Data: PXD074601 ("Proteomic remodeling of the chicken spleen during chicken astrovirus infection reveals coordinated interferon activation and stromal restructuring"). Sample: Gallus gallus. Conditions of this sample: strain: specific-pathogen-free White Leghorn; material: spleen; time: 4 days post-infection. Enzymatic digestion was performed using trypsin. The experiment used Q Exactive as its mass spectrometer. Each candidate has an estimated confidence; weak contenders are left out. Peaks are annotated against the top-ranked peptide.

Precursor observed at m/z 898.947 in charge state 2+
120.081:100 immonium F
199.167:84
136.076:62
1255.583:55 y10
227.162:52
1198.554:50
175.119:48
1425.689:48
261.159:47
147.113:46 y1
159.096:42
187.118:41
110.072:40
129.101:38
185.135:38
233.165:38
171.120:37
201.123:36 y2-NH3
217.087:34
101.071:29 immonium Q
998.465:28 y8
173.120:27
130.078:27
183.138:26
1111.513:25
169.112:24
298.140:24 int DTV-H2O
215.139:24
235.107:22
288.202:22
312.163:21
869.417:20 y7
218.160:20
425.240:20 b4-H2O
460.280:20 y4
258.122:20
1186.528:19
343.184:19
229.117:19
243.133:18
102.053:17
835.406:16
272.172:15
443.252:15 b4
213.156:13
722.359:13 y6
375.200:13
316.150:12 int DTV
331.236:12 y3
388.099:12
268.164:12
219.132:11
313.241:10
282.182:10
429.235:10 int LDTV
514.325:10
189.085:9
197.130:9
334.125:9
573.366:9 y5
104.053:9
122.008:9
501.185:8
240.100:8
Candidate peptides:
  LLDTVEQEFC[Methylthio]LEIAK: near certain
PTMs: methylthio (MMTS) blocking on C10
Chemical formula: C79H129N17O26S2
Calculated mass: 1795.8736 Da
Bond coverage: 9 of 14
From protein: Twinfilin-2 (TWF2, Q5ZM35)
Location: 279-293
Neutral mass: 1795.879 Da
Stretches of unproven order: L1-T4, E6-Q7, I13-A14